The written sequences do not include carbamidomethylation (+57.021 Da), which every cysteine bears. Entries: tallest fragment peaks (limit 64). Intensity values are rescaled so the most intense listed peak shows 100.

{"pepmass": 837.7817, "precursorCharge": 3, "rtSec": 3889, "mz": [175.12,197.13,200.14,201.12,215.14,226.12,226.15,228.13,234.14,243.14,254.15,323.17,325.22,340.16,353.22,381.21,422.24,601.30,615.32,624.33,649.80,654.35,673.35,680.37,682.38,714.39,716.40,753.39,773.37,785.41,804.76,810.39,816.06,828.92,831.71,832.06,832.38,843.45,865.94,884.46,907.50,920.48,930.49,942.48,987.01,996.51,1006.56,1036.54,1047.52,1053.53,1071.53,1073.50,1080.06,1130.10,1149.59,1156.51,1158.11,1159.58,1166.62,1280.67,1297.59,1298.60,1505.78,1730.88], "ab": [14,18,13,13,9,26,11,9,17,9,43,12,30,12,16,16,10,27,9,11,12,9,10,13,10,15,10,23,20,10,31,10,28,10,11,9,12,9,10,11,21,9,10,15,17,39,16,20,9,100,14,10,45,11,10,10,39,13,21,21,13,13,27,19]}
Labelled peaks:
197.13 → b2
200.14 → int. NI-CO
226.12 → int. PQ
226.15 → a3
228.13 → int. NI
234.14 → y2
254.15 → b3
323.17 → int. PQP
325.22 → a4
340.16 → int. PQN
353.22 → b4
381.21 → y3
422.24 → b5-H2O
601.30 → y5
714.39 → y6
753.39 → y14^2+
785.41 → y7
804.76 → y23^3+
865.94 → y16^2+
987.01 → y18^2+
996.51 → y9
1006.56 → b10
1036.54 → y19^2+
1053.53 → y10
1080.06 → y20^2+
1149.59 → y11-NH3
1158.11 → y22^2+
1166.62 → y11
1280.67 → y12
1505.78 → y14
1730.88 → y16
Suggested sequence: VPGVSVNKPQPQNIGPNALGYFSK [high, 99%]
Modified residues: none | Chemical formula: C114H179N31O33 | Calculated mass: 2510.3282 Da | Error: -1.9 ppm | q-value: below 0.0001 | Neutral mass: 2510.323 Da

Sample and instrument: The origin of the sample is Nasonia vitripennis. The protein sample was treated with trypsin for digestion. The instrument in this experiment was Q Exactive HF.